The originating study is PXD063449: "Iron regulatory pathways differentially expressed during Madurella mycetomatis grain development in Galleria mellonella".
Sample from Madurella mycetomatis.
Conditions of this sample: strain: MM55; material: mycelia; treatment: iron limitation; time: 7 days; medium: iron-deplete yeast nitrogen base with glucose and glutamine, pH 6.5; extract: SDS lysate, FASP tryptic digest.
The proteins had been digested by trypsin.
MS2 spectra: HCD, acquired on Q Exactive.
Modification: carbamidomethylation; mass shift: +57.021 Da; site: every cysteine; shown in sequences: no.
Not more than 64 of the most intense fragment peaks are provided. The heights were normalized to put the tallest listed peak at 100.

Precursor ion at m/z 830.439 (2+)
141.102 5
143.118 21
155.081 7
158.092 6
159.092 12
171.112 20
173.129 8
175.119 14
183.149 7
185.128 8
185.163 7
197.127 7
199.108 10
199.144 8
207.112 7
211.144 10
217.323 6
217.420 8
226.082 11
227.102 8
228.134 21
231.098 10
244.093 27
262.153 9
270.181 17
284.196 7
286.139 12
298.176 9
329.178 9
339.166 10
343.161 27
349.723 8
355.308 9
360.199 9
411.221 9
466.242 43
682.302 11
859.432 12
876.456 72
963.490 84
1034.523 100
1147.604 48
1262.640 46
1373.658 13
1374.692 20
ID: GLVQDIASPLAEGFSR, 0.99
Share of listed intensity explained: 75%
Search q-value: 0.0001
From protein: Eburicol 14-alpha-demethylase (MMYC01_202883, A0A175W9Q1)
Species: Madurella mycetomatis
Neutral mass: 1658.863 Da
Order taken from the database: G1-L2, P9-E12, G13-F14
Ion assignments:
175.119: y1
262.153: y2
466.242: y4
876.456: y8
963.490: y9
1034.523: y10
1147.604: y11
1262.640: y12
171.112: b2
270.181: b3
158.092: y1-NH3
859.432: y8-NH3
1373.658: y13-NH3
143.118: a2
183.149: int PL-CO
185.128: int IA
211.144: int PL
228.134: int VQ
244.093: int QD
298.176: int SPL
343.161: int VQD
411.221: int PLAE